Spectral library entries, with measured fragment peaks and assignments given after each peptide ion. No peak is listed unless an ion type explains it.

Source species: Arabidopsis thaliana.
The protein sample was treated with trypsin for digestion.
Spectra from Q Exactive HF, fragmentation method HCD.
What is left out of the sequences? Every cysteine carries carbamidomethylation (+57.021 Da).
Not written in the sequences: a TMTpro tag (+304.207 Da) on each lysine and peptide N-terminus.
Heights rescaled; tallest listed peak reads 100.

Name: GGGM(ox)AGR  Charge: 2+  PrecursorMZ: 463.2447
<peaks>
mz = 112.087, rel = 19.62, ann = immonium R-NH3
mz = 157.109, rel = 6.82, ann = y1-H2O
mz = 158.093, rel = 26.71, ann = y1-NH3
mz = 175.119, rel = 89.61, ann = y1
mz = 215.114, rel = 6.59, ann = y2-NH3
mz = 232.141, rel = 4.34, ann = y2
mz = 286.150, rel = 4.23, ann = y3-NH3
mz = 303.177, rel = 8.97, ann = y3
mz = 305.214, rel = 5.08, ann = whole tag
mz = 362.236, rel = 4.95, ann = b1
mz = 431.247, rel = 100.00, ann = p-CH4SO(2+)
mz = 476.279, rel = 9.02, ann = b3
mz = 559.317, rel = 9.67, ann = b4-CH4SO
mz = 623.314, rel = 5.66, ann = b4
mz = 733.359, rel = 5.61, ann = b6-H2O
mz = 751.378, rel = 7.12, ann = b6
</peaks>
Confidence in the match: 98%

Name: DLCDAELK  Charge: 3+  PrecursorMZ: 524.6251
<peaks>
mz = 102.055, rel = 44.20, ann = immonium E
mz = 305.214, rel = 25.70, ann = whole tag
mz = 420.241, rel = 49.35, ann = b1
mz = 451.320, rel = 100.00, ann = y1
mz = 533.326, rel = 27.74, ann = b2
mz = 564.404, rel = 29.98, ann = y2
mz = 693.357, rel = 6.53, ann = b3
mz = 693.449, rel = 8.28, ann = y3
mz = 808.382, rel = 29.93, ann = b4
</peaks>
Confidence in the match: 99%

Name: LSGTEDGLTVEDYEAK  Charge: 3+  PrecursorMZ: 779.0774
<peaks>
mz = 102.055, rel = 13.70, ann = immonium E
mz = 136.076, rel = 50.88, ann = immonium Y
mz = 173.129, rel = 23.02, ann = TV-CO internal
mz = 201.124, rel = 25.78, ann = TV internal
mz = 227.067, rel = 6.74, ann = ED-H2O internal
mz = 229.118, rel = 9.61, ann = VE internal
mz = 245.077, rel = 16.43, ann = ED internal
mz = 293.113, rel = 14.17, ann = YE internal
mz = 302.099, rel = 6.10, ann = EDG internal
mz = 305.214, rel = 22.96, ann = whole tag
mz = 344.146, rel = 10.92, ann = VED internal
mz = 418.298, rel = 41.06, ann = b1
mz = 445.194, rel = 8.97, ann = TVED internal
mz = 451.320, rel = 98.24, ann = y1
mz = 505.331, rel = 12.95, ann = b2
mz = 522.358, rel = 100.00, ann = y2
mz = 562.351, rel = 11.44, ann = b3
mz = 645.387, rel = 6.96, ann = b4-H2O
mz = 651.400, rel = 52.59, ann = y3
mz = 663.398, rel = 24.60, ann = b4
mz = 792.444, rel = 32.57, ann = b5
mz = 814.460, rel = 20.86, ann = y4
mz = 907.470, rel = 44.14, ann = b6
mz = 929.487, rel = 25.71, ann = y5
mz = 964.491, rel = 84.03, ann = b7
mz = 1077.574, rel = 29.20, ann = b8
mz = 1160.614, rel = 32.06, ann = b9-H2O
</peaks>
Confidence in the match: 99%

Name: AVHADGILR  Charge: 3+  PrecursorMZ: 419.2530
<peaks>
mz = 110.072, rel = 100.00, ann = immonium H
mz = 112.087, rel = 2.94, ann = immonium R-NH3
mz = 158.092, rel = 5.49, ann = y1-NH3
mz = 175.119, rel = 20.53, ann = y1
mz = 209.104, rel = 2.89, ann = HA internal
mz = 237.135, rel = 2.94, ann = VH internal
mz = 244.093, rel = 3.54, ann = ADG internal
mz = 271.177, rel = 7.79, ann = y2-NH3
mz = 286.139, rel = 2.75, ann = DGI internal
mz = 288.203, rel = 2.53, ann = y2
mz = 305.214, rel = 42.16, ann = whole tag
mz = 306.693, rel = 4.49, ann = b3(2+)
mz = 348.257, rel = 11.42, ann = a1
mz = 357.177, rel = 2.53, ann = ADGI internal
mz = 376.252, rel = 49.95, ann = b1
mz = 391.220, rel = 5.19, ann = y7(2+)
mz = 447.325, rel = 8.19, ann = a2
mz = 458.309, rel = 29.79, ann = y4
mz = 475.320, rel = 43.29, ann = b2
mz = 573.336, rel = 11.02, ann = y5
mz = 644.373, rel = 19.89, ann = y6
mz = 781.432, rel = 6.20, ann = y7
</peaks>
Confidence in the match: 99%

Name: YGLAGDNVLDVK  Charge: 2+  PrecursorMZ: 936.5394
<peaks>
mz = 136.076, rel = 13.13, ann = immonium Y
mz = 305.214, rel = 45.61, ann = whole tag
mz = 440.282, rel = 25.77, ann = a1
mz = 451.319, rel = 100.00, ann = y1
mz = 468.277, rel = 45.47, ann = b1
mz = 525.299, rel = 32.49, ann = b2
mz = 550.388, rel = 87.87, ann = y2
mz = 610.386, rel = 23.20, ann = a3
mz = 638.382, rel = 48.04, ann = b3
mz = 665.414, rel = 33.15, ann = y3
mz = 681.427, rel = 5.38, ann = a4
mz = 709.419, rel = 33.54, ann = b4
mz = 766.446, rel = 6.71, ann = b5
mz = 778.497, rel = 35.43, ann = y4
mz = 877.565, rel = 11.11, ann = y5
mz = 881.467, rel = 43.01, ann = b6
mz = 991.607, rel = 17.38, ann = y6
mz = 995.507, rel = 32.49, ann = b7
mz = 1094.576, rel = 24.22, ann = b8
mz = 1163.657, rel = 13.52, ann = y8
mz = 1207.666, rel = 12.65, ann = b9
mz = 1234.691, rel = 10.31, ann = y9
mz = 1322.688, rel = 38.45, ann = b10
mz = 1421.755, rel = 9.58, ann = b11
</peaks>
Confidence in the match: 99%

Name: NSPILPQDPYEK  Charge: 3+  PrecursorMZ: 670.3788
<peaks>
mz = 101.072, rel = 18.67, ann = immonium Q
mz = 102.056, rel = 13.45, ann = immonium E
mz = 136.076, rel = 46.24, ann = immonium Y
mz = 305.215, rel = 40.03, ann = whole tag
mz = 341.146, rel = 42.82, ann = PQD internal
mz = 419.258, rel = 13.86, ann = b1
mz = 420.743, rel = 6.96, ann = y4(2+)
mz = 451.320, rel = 100.00, ann = y1
mz = 488.279, rel = 9.16, ann = b2-H2O
mz = 506.290, rel = 42.03, ann = b2
mz = 562.354, rel = 11.89, ann = y2-H2O
mz = 580.363, rel = 32.51, ann = y2
mz = 688.432, rel = 23.96, ann = a4
mz = 716.427, rel = 62.39, ann = b4
mz = 743.426, rel = 16.79, ann = y3
mz = 829.511, rel = 27.41, ann = b5
mz = 840.479, rel = 45.71, ann = y4
mz = 955.506, rel = 7.30, ann = y5
</peaks>
Confidence in the match: 99%